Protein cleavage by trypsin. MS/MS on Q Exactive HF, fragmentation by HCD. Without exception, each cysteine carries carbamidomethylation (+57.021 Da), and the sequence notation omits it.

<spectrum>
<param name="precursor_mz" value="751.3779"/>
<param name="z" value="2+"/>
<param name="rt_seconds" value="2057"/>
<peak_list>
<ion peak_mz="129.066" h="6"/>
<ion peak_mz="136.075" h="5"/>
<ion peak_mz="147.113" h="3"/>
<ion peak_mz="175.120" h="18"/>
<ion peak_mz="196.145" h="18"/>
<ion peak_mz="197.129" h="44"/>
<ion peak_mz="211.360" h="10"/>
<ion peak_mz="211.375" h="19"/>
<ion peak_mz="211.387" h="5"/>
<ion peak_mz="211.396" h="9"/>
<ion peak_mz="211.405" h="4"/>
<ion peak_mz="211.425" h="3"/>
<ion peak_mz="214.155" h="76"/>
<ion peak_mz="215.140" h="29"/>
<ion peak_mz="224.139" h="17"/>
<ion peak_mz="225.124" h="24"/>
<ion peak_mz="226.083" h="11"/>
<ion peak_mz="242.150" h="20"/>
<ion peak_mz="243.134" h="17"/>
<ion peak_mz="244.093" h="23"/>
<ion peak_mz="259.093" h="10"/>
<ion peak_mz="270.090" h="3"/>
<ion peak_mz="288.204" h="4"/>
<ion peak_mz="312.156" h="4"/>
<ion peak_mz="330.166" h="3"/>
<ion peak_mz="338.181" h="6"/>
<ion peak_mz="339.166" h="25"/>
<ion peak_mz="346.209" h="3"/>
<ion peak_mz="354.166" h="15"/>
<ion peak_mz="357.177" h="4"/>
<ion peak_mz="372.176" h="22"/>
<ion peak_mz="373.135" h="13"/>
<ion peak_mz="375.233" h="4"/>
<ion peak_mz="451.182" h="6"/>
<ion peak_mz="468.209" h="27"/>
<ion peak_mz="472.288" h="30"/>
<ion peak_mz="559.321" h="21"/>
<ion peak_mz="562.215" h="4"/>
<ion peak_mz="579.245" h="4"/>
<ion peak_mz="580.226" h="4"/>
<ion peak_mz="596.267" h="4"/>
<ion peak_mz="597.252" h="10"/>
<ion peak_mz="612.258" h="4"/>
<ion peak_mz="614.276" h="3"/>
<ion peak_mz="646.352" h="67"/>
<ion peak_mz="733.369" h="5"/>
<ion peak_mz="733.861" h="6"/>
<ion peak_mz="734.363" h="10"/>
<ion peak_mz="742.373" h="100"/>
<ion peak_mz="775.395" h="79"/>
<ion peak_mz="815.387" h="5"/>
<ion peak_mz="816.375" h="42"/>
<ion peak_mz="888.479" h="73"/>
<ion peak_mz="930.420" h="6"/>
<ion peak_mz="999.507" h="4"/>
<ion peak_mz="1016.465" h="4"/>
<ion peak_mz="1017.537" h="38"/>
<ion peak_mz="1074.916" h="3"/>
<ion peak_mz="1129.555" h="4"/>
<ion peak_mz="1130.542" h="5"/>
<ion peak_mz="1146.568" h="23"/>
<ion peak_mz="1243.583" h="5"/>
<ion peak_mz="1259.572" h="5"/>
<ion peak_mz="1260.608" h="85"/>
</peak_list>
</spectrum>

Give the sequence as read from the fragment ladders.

The neutral mass calculated from the precursor m/z 751.3779 and charge 2+ is 1500.741 Da.

y-ion series, C-terminus onward, starting at 19.018 (water plus a proton):
y1 175.120: +156.102 = R
y2 288.204: +113.084 = L/I
y3 375.233: +87.029 = S
y4 472.288: +97.055 = P
y5 559.321: +87.033 = S
y6 646.352: +87.031 = S
y7 775.395: +129.043 = E
y8 888.479: +113.084 = L/I
y10 1146.568: +258.089 = a mass that would fit E + E
y11 1260.608: +114.040 = N
Step from the final y ion to the whole peptide (MH+): 241.14 = a mass that would fit L/I + Q

Start at 1.007 (a proton) and follow the b series from the N-terminus:
b2 242.150: +241.143 = a mass that would fit L/I + Q
b? 614.276: +372.126 = a gap of unknown composition

These steps get as far as <gap 241.143>N<gap 258.089>LESSPSLR, leaving the gaps open. Each L may be isoleucine.

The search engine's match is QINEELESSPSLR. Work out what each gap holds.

QI accounts for the 241.143 gap (calc. 241.143).
EE accounts for the 258.089 gap (calc. 258.085).
Its calculated mass is 1500.742 Da, and the precursor gives 1500.741.

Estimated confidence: near certain
What each peak is:
* 742.37 = precursor-H2O++
* 1260.61 = y11+
* 775.40 = y7+
* 214.16 = a2+
* 888.48 = y8+
* 646.35 = y6+
* 472.29 = y4+
* 215.14 = internal-EL-CO
* 468.21 = b4-NH3+
* 339.17 = b3-NH3+
* 225.12 = b2-NH3+
* 244.09 = internal-NE
* 1146.57 = y10+
* 372.18 = internal-EEL
* 559.32 = y5+
* 242.15 = b2+
* 175.12 = y1+
* 243.13 = internal-EL
* 224.14 = b2-H2O+
* 354.17 = internal-EEL-H2O
* 373.14 = internal-NEE
* 226.08 = internal-NE-H2O
* 597.25 = b5-NH3+
* 259.09 = internal-EE
* 338.18 = b3-H2O+
* 1243.58 = y11-NH3+
* 596.27 = b5-H2O+
* 357.18 = internal-INE
* 312.16 = internal-LES-H2O
* 288.20 = y2+
* 375.23 = y3+
* 999.51 = y9-H2O+
* 614.28 = b5+
* 330.17 = internal-LES